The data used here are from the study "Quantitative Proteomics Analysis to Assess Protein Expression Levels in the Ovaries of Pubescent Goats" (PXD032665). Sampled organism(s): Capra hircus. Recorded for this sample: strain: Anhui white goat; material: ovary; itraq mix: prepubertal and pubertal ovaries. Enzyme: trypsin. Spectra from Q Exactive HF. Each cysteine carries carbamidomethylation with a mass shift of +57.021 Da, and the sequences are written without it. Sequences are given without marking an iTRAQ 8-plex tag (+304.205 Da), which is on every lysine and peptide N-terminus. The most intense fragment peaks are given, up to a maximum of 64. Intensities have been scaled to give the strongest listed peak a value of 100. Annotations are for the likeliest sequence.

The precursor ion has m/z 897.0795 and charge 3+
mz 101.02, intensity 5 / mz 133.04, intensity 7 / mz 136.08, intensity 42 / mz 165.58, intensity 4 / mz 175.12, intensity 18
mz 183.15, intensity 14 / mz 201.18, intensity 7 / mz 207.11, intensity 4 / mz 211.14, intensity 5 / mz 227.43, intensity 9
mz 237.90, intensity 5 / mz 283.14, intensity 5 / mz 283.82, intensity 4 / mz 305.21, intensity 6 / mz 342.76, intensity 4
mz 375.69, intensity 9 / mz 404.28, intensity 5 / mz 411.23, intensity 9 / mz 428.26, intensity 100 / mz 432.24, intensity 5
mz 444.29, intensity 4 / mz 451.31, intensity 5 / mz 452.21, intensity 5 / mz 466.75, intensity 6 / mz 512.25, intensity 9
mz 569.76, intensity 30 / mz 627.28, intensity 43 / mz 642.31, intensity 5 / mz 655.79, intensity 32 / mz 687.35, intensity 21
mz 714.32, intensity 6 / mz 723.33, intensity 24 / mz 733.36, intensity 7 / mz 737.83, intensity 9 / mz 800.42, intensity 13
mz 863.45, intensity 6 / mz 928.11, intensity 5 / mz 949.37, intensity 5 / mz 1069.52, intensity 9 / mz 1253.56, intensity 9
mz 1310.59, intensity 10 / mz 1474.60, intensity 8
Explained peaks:
y1+	175.12
y4+	428.26
y7+	687.35
y8+	800.42
y11+	1069.52
b3++	375.69
b4++	432.24
b5++	512.25
b6++	569.76
b7+	1253.56
b7++	627.28
b8+	1310.59
b8++	655.79
y4-NH3+	411.23
b3-NH3+	733.36
internal PL-CO	183.15
internal PL	211.14
immonium C(cam)	133.04
immonium Y	136.08
intact tag	305.21
Top candidate: RCELCDDGYFGDPLGSN[+0.9840]GPVR (high)
Chemical formula: C106[13C]7H173N32[15N]O39S2
Theoretical neutral mass: 2688.2215 Da
Explained intensity: 74%
Cleavages seen: 11 of 20
Order taken from the database: R1-E3, Y9-F10, G11-P13, G15-N17, G18-V20